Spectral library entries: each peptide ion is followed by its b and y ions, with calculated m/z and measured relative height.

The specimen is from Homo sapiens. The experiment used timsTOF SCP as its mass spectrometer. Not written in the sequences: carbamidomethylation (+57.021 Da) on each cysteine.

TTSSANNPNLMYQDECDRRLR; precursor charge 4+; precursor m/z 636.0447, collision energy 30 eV
(203.1026,18) "b2"
(288.2030,32) "y2"
(290.1347,41) "b3"
(300.7063,74) "y4 2+"
(358.2197,40) "y5 2+"
(377.1667,41) "b4"
(444.3041,61) "y3"
(502.7563,48) "y7 2+"
(560.2698,61) "y8 2+"
(562.2467,59) "b6"
(600.4052,23) "y4"
(624.2991,62) "y9 2+"
(676.2897,47) "b7"
(705.8307,62) "y10 2+"
(715.4322,19) "y5"
(771.3510,51) "y11 2+"
(773.3424,60) "b8"
(827.8931,100) "y12 2+"
(884.9145,52) "y13 2+"
(887.3854,23) "b9"
(933.4409,70) "y14 2+"
(990.4623,37) "y15 2+"
(1004.5054,9) "y7"

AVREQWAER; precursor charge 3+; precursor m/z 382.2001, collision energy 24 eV
(304.1616,53) "y2"
(375.1987,72) "y3"
(456.2565,37) "b4"
(487.7438,100) "y7 2+"
(537.2780,75) "y8 2+"
(561.2780,54) "y4"
(584.3151,63) "b5"

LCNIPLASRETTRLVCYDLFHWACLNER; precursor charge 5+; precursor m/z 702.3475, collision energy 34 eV
(274.1220,46) "b2"
(388.1649,74) "b3"
(418.2045,67) "y3"
(474.7214,81) "y7 2+"
(501.2490,73) "b4"
(531.2885,60) "y4"
(543.2509,92) "y8 2+"
(628.3268,53) "b11 2+"
(673.3271,61) "y10 2+"
(691.3192,100) "y5"
(711.3858,22) "b6"
(762.3563,82) "y6"
(948.4356,95) "y7"
(1082.0378,44) "b18 2+"
(1085.4945,60) "y8"

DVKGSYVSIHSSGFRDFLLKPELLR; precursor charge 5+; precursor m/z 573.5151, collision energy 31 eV
(244.1292,46) "b5 2+"
(288.2030,27) "y2"
(314.1949,45) "y5 2+"
(378.2423,47) "y6 2+"
(400.2191,28) "b4"
(401.2871,39) "y3"
(418.7111,44) "b8 2+"
(487.2511,36) "b5"
(530.3297,37) "y4"
(627.3824,100) "y5"
(630.8146,50) "b12 2+"
(650.3144,14) "b6"
(659.3253,22) "b13 2+"
(749.3828,53) "b7"
(755.4774,31) "y6"
(836.4149,20) "b8"
(845.9856,14) "y14 2+"
(868.4235,32) "b16 2+"
(868.5615,33) "y7"
(889.5016,54) "y15 2+"
(949.4989,7) "b9"
(958.0311,16) "y16 2+"
(981.6455,24) "y8"

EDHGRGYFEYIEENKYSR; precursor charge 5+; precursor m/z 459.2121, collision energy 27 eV
(262.1510,100) "y2"
(298.1328,31) "b5 2+"
(334.1797,29) "y5 2+"
(382.1357,48) "b3"
(408.1752,36) "b7 2+"
(425.2143,58) "y3"
(463.2223,41) "y7 2+"
(481.7094,35) "b8 2+"
(546.2307,19) "b9 2+"
(553.3093,42) "y4"
(595.2583,16) "b5"
(667.3522,20) "y5"
(796.3948,8) "y6"
(815.3431,15) "b7"
(925.4374,21) "y7"
(934.4159,12) "b15 2+"
(962.4115,15) "b8"